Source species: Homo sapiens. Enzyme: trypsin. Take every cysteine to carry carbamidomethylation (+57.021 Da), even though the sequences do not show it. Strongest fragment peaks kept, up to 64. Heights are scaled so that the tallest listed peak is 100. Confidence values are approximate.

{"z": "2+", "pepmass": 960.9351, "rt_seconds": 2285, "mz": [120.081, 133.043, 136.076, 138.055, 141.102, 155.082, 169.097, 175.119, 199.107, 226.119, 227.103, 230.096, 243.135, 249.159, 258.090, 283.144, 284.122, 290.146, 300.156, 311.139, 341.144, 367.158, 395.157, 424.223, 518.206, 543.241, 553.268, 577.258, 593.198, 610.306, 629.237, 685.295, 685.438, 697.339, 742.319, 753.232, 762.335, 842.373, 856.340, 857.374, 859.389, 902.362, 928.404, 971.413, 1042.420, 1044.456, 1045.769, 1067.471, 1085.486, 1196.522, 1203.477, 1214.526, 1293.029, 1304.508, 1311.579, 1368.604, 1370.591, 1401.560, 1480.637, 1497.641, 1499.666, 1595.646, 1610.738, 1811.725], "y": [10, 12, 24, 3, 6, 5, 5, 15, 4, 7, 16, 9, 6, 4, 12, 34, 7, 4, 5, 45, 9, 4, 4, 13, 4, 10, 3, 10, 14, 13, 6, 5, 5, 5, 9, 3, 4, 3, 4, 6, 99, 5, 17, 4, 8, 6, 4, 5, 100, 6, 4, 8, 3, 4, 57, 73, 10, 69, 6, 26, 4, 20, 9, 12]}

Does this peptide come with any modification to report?
Yes, namely deamidation on Q4.

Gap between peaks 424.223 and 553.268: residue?
The gap comes to 129.045. The residue that fits is glutamine (Q) with deamidation, residue mass 129.043.

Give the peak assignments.
175.119 → y1
290.146 → y2
577.258 → y5
762.335 → y7
859.389 → y8
1085.486 → y10
543.241 → y10^2
1214.526 → y11
1311.579 → y12
1368.604 → y13
1497.641 → y14
1610.738 → y15
311.139 → b2
424.223 → b3
553.268 → b4
842.373 → y8-NH3
971.413 → y9-NH3
1067.471 → y10-H2O
1196.522 → y11-H2O
1044.456 → b9-H2O
283.144 → a2
155.082 → int(GP)
199.107 → int(PE-CO)
227.103 → int(PE)
243.135 → int(LQ(+0.98))
284.122 → int(Q(+0.98)GP)
300.156 → int(LQ(+0.98)G)
120.081 → F immonium
136.076 → Y immonium

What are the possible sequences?
FYLQ(+0.98)GPEPEPGQGTEDR
Reliability: very strong, 99%
Other candidates: none close

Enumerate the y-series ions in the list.
y1, y2, y5, y7, y8, y10, y11, y12, y13, y14 and y15.

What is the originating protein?
Laminin subunit alpha-5 (LAMA5, O15230), residues 2764 to 2780.

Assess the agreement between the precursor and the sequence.
+1.0 ppm, based on a calculated m/z of 960.9341.